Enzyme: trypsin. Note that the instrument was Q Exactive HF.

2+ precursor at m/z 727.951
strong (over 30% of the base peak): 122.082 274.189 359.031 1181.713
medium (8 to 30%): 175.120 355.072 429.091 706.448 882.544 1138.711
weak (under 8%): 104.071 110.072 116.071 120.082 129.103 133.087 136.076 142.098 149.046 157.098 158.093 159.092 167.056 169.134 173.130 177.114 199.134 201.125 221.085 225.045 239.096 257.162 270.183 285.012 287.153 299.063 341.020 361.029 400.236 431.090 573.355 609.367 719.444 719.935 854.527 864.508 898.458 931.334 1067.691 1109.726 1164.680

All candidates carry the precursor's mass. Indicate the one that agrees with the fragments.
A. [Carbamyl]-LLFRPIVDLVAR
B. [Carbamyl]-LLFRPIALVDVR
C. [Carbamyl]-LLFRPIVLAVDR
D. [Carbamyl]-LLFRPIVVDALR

(B)
How many b and y ions match? 5 for A, 8 for B, 5 for C and 5 for D.

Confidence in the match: 0.85
Fragment assignments:
175.120  y1
274.189  y2
882.544  y8
157.098  b1
270.183  b2
573.355  b4
854.527  b7
1181.713  b10
158.093  y1-17
257.162  y2-17
1164.680  b10-17
129.103  a1
719.444  prec-17(2+)
609.367  internal PIALVD
120.082  imm. F